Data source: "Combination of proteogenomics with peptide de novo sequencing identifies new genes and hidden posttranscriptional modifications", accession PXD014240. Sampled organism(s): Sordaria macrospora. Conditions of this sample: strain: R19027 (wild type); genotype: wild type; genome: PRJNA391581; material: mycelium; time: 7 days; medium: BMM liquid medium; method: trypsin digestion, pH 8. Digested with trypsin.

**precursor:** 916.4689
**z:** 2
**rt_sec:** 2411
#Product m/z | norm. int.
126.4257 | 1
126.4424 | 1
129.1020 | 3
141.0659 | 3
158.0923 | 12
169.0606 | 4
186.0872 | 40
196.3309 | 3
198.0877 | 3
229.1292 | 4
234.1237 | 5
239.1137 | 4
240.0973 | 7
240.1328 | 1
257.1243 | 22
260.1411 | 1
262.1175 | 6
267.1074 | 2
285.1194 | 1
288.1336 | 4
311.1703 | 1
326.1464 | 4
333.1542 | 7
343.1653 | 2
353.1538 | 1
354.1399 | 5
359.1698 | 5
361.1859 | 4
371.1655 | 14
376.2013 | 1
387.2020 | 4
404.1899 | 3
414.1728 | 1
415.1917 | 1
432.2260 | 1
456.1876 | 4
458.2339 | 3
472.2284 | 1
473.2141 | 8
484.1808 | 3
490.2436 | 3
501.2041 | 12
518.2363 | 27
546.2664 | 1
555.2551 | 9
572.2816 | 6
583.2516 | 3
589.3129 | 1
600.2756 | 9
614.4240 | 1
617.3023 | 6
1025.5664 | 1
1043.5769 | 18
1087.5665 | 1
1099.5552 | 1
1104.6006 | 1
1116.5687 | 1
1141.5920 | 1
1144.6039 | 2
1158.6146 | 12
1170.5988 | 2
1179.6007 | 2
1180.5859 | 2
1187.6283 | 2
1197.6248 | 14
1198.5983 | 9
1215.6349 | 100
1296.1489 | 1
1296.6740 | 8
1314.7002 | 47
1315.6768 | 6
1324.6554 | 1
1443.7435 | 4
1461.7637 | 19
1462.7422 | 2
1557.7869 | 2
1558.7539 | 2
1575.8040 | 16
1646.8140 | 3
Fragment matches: no assignments
Shortlist: unassigned
Measured neutral mass: 1830.923 Da